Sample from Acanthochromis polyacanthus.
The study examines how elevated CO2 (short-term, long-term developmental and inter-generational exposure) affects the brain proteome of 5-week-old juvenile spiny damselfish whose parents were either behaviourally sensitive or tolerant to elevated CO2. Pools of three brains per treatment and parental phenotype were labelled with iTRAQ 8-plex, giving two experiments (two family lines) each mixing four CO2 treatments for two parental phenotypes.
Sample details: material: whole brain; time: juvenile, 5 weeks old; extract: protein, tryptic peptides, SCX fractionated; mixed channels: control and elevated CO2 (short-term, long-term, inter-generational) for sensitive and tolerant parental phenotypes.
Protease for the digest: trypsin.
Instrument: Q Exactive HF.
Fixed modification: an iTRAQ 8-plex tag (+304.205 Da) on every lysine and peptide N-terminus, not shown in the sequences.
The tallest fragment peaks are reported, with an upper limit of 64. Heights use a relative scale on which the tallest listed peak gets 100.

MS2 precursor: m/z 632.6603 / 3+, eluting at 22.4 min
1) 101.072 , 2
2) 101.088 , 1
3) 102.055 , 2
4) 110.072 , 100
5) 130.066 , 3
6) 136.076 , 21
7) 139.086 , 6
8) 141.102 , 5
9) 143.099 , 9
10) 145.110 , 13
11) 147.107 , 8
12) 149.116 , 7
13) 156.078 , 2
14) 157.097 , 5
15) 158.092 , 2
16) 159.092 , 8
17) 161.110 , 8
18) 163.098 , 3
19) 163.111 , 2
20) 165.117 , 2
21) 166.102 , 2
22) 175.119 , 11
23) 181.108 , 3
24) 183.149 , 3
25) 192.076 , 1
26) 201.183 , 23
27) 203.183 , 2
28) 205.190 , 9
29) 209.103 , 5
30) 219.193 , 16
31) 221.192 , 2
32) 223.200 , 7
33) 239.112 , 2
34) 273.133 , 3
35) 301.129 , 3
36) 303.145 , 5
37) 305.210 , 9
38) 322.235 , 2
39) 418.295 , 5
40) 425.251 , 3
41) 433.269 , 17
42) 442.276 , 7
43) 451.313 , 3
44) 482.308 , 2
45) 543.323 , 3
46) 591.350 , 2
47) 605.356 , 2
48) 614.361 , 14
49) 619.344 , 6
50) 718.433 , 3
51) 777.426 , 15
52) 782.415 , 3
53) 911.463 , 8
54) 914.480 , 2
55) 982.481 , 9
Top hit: QWYEAHYATPLGR [secure, 99%]
Mods: only the fixed ones
Molecular formula: C81[13C]7H126N23[15N]O23
Calculated monoisotopic mass: 1894.9633 Da
Bond coverage: 10 of 12
Measured neutral mass: 1894.959 Da
Peak identities:
110.072 → imm(H)
136.076 → imm(Y)
433.269 → b1
777.426 → y7
614.361 → y6
175.119 → y1
305.210 → whole tag
982.481 → b5
911.463 → b4
159.092 → imm(W)
442.276 → y4
619.344 → b2
209.103 → internal-AH
782.415 → b3
301.129 → internal-HY
425.251 → y4-NH3
543.323 → y5
273.133 → internal-HY-CO
181.108 → internal-AH-CO
914.480 → y8
102.055 → imm(E)
158.092 → y1-NH3
591.350 → a2
101.072 → imm(Q)